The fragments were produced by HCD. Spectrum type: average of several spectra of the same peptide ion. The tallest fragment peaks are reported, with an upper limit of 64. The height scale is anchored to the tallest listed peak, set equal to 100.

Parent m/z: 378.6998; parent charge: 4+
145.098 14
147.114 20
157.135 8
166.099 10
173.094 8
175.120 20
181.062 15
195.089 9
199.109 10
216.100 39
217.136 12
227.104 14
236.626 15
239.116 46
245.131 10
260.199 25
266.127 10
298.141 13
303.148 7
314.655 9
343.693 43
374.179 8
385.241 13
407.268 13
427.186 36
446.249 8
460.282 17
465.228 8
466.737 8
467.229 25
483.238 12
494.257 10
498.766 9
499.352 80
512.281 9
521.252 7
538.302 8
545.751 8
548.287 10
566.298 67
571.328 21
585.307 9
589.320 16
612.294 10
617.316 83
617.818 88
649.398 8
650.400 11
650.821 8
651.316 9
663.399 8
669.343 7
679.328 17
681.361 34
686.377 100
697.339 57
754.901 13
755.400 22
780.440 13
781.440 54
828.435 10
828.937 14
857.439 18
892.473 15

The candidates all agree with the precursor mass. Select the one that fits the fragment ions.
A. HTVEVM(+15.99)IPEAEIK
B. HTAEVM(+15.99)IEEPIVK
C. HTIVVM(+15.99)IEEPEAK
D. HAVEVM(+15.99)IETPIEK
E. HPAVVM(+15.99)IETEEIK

A
Matches (b and y ions) = 9 for A, 2 for B, 2 for C, 2 for D and 3 for E.

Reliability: very strong, 99%
Ion assignments:
ion	m/z
y1	147.11
y2	260.20
y4	460.28
y5	589.32
y6	686.38
y6^2	343.69
b2	239.12
b4	467.23
b5	566.30
b5-18	548.29
a5	538.30
int PEA	298.14
int PEAE	427.19